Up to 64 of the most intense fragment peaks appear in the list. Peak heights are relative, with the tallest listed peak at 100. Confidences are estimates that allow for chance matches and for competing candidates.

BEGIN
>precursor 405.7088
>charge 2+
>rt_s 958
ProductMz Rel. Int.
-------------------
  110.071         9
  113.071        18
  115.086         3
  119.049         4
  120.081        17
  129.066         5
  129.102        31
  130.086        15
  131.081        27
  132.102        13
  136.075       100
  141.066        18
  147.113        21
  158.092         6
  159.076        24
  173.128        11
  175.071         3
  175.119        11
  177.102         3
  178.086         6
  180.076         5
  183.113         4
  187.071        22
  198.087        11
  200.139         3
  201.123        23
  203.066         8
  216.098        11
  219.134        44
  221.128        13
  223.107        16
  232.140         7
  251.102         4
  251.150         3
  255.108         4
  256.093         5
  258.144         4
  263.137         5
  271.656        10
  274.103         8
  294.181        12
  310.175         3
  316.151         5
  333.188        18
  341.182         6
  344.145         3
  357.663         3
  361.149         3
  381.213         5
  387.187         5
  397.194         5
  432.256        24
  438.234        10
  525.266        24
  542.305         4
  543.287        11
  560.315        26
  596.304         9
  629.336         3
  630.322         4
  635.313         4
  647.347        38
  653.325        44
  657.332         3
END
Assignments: imm. Y = 136.075, y6 = 647.347, y5 = 560.315, y4 = 432.256, y3 = 333.188, a2 = 223.107, y1 = 175.119, y5-NH3 = 543.287, y5-H2O++ = 271.656, y2 = 232.140, y1-NH3 = 158.092, precursor-NH3++ = 397.194, y6-NH3 = 630.322, int(VTG) = 258.144, y5-H2O = 542.305, b2 = 251.102, y6-H2O = 629.336, b3-H2O = 361.149
Rank 1: YSQVTGR (firm, 99%)
Modified residues: none
Chemical formula: C34H55N11O12
Theoretical neutral mass: 809.4032 Da
Precursor mass error: -0.1 ppm
Share of listed intensity explained: 36%
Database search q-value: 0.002
Protein: Hepatitis A virus cellular receptor 1 (MGC137099, Q2KII3)
Position in protein: 21-27
Peptide ends: one end was not made by the enzyme
Order taken from the database: none

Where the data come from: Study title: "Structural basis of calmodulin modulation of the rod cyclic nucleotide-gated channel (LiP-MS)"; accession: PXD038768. Material from Bos taurus was analysed. Conditions of this sample: material: rod outer segment membranes. Proteolysis was carried out with trypsin. For these measurements the instrument was Orbitrap Exploris 480 and fragmentation was done by HCD.